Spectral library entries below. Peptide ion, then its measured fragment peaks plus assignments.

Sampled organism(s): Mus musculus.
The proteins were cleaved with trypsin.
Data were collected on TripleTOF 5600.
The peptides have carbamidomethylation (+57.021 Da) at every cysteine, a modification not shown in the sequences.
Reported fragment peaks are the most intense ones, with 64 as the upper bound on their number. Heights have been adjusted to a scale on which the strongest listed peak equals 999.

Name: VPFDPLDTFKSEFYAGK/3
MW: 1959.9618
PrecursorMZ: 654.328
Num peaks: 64
120.077 29
129.103 37 y1-H2O
147.120 17
169.133 30 a2
183.155 17
204.132 27 y2
217.086 22
217.135 48
235.107 22
275.169 57 y3
283.149 18
322.140 16
326.168 44
326.184 25 b3-H2O
344.199 21 b3
360.159 120 PFD internal
409.216 18
427.229 35
438.247 18
439.240 17
441.195 35 DPLD internal
457.199 18
459.211 22
459.231 28 b4
546.304 17
585.295 25 y5
589.315 17
600.324 17
621.298 115
621.347 22
621.648 71
646.812 18 y11++
652.189 16
652.539 18
685.339 50
703.876 16
708.346 23
714.347 22 y6
751.910 42
779.359 18
784.379 20 b7
786.373 35
801.341 22
801.379 49 y7
801.405 18
802.400 21
883.409 45
929.478 37 y8
930.459 28
931.455 60 y16++
931.941 41
932.008 17
1032.488 18 b9
1076.546 20 y9
1090.540 16
1177.614 30
1292.584 25
1292.649 22
1484.715 31 y13-H2O
1502.704 66
1502.765 202 y13
1617.783 154 y14
1764.855 252 y15
1960.985 999 prec
Posterior probability: 99%

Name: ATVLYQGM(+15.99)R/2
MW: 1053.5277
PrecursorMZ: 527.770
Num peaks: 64
100.074 36
127.090 40
136.076 111 Y immonium
145.098 81 a2
155.081 73 b2-H2O
158.094 50 y1-NH3
173.091 78 b2
173.102 45
173.127 35
173.137 35
175.120 82 y1
181.096 46
185.165 84
201.120 56
213.160 54
226.154 55
249.162 38
254.150 557 b3-H2O
269.123 44
272.160 170 b3
292.126 55
298.150 42
314.206 47 TVL internal
315.177 107 y3-CH4SO
349.153 40
357.247 57 a4
376.211 37
379.173 151 y3
379.187 102
385.231 41
385.249 76 b4
386.246 38
416.218 38
426.208 122
443.233 240 y4-CH4SO
490.205 40 y4-NH3
507.228 195 y4
507.245 168
518.765 49 prec-H2O++
519.286 58
530.300 60 b5-H2O
548.306 72 b5
589.281 42
606.300 643 y5-CH4SO
607.321 59
661.369 59
670.298 999 y5
719.347 47
719.382 658 y6-CH4SO
719.412 128
758.397 46
766.350 37 y6-NH3
783.368 127
783.383 54 y6
783.388 780
783.425 54
818.436 121
818.457 231
882.419 102
882.449 136 y7
882.458 285
882.494 59
919.494 38 y8-CH4SO
1054.535 735 prec
Posterior probability: 99%

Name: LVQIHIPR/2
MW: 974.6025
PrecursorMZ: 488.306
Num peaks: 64
110.072 233 H immonium
175.121 97 y1
178.139 54
185.159 123
185.168 156 a2
189.094 54
197.134 54
213.163 80 b2
214.156 69
215.134 54
216.145 54
217.083 109
223.157 165
228.134 75
251.152 219
255.145 152 y2-NH3
272.171 560 y2
316.182 57
334.194 65
341.222 219 b3
344.172 75
361.205 104
362.176 65
362.193 141
373.229 86
373.721 100 y6-NH3++
379.208 219 QIH internal
382.241 86
385.257 371 y3
385.283 55
431.782 119
479.277 65
492.281 55
519.134 54
522.309 614 y4
522.330 434
522.430 54
531.290 89
563.360 54
591.361 140 b5
619.302 93
619.352 54
635.394 405 y5
635.434 108
645.130 54
704.459 57
724.401 150
727.468 68
731.402 75
732.396 97
733.418 153
744.357 129
746.428 130 y6-NH3
763.431 121
763.460 494 y6
764.446 152
764.502 54
837.482 57
861.436 54
862.462 57
862.513 140 y7
975.605 999 prec
975.648 352
1092.251 65
Posterior probability: 99%

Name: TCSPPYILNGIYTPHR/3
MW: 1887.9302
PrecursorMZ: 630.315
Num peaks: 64
119.082 93
136.076 77 Y immonium
157.099 40
175.119 63 y1
227.050 52
233.130 54 PY-CO internal
234.094 45 a2
235.119 74 PH internal
258.109 74
261.124 65 PY internal
262.086 200 b2
285.156 59 LNG internal
295.148 37 y2-NH3
349.117 56 b3
353.220 33
358.182 80
374.207 38 PYI internal
392.204 77 y3-NH3
409.231 220 y3
417.214 36
443.261 57
471.264 105
510.278 171 y4
558.288 42
624.307 36 prec-H2O+++
624.647 58 prec-NH3+++
655.340 36 y5-H2O
671.371 34
673.343 770 y5
688.272 34 b6-H2O
706.282 187 b6
755.423 36
786.430 77 y6
801.370 37 b7-H2O
819.346 167
819.373 170 b7
819.388 42
825.429 34 y7-H2O
843.409 40
843.432 96
843.452 266 y7
843.476 51
931.499 32
932.452 35 b8
932.458 52
940.451 52 y8-NH3
957.465 59
957.490 365 y8
958.472 90
1053.552 67 y9-NH3
1070.532 64
1070.574 178 y9
1103.503 66
1103.532 93 b10
1183.653 45 y10
1443.738 58
1443.769 108 y12
1443.810 51
1522.789 78
1540.829 446 y13
1609.860 39 y14-H2O
1610.815 37 y14-NH3
1627.853 460 y14
1888.940 999 prec
Posterior probability: 99%

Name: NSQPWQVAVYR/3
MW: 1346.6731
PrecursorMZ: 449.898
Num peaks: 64
101.071 312 Q immonium
102.055 117
120.079 371
120.089 195
129.064 153
129.105 172
130.065 314
130.086 115
136.078 272 Y immonium
143.118 120 VA-CO internal
147.115 185
159.092 553 W immonium
170.062 115
171.114 230 VA internal
175.119 289 y1
201.086 191
202.081 134 b2
206.091 268
210.125 117
228.134 134 QV internal
246.184 115
256.146 253
259.143 116
266.082 115
283.153 120
284.140 394 PW internal
294.035 172
304.142 134
313.105 125
315.189 153
321.160 350 y2-NH3
322.152 213
330.139 423 b3
338.180 473 y2
341.218 134
367.177 130
397.182 154
409.201 115
412.191 308
412.210 174
427.199 183 b4
432.212 179
437.249 879 y3
441.096 126
470.294 153
491.276 154
508.227 134
508.283 999 y4
508.306 370
585.291 251
586.382 158
607.346 902 y5
607.368 689
613.273 235 b5
613.276 211
623.255 160
630.293 159
699.472 215
718.390 446 y6-NH3
735.412 447 y6
741.328 324 b6
880.912 120
921.491 172 y7
1158.564 150
Posterior probability: 99%

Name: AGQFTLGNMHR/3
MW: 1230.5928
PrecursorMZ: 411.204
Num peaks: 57
101.073 250 a2
110.072 500 H immonium
120.083 644 F immonium
129.067 468 b2
130.098 185
136.075 185
156.077 247
158.094 176 y1-NH3
173.082 160
175.119 246 y1
176.116 285
186.089 176 GQ internal
187.144 281
221.130 212 FT-CO internal
231.117 426
240.098 176 b3-NH3
249.124 211 FT internal
252.146 215
257.129 211 b3
259.133 176
270.141 176
295.156 211 y2-NH3
359.176 141
362.855 176
365.149 141
395.165 176
414.711 211 y7++
415.224 185
423.262 195
427.254 176
440.172 230 GNMH internal
526.261 106
537.220 310
553.249 212
557.261 336 y4
570.298 106
572.275 115 y10-NH3++
614.273 999 y5
614.307 352
615.293 429
710.347 115 y6-NH3
727.327 151
727.362 422 y6
727.384 141
728.310 80
729.370 81
738.335 106
784.373 70
825.731 71
828.404 281 y7
828.568 80
829.424 141
830.486 80
958.506 70
975.471 691 y8
1086.524 176 y9-NH3
1160.565 317 y10
Posterior probability: 99%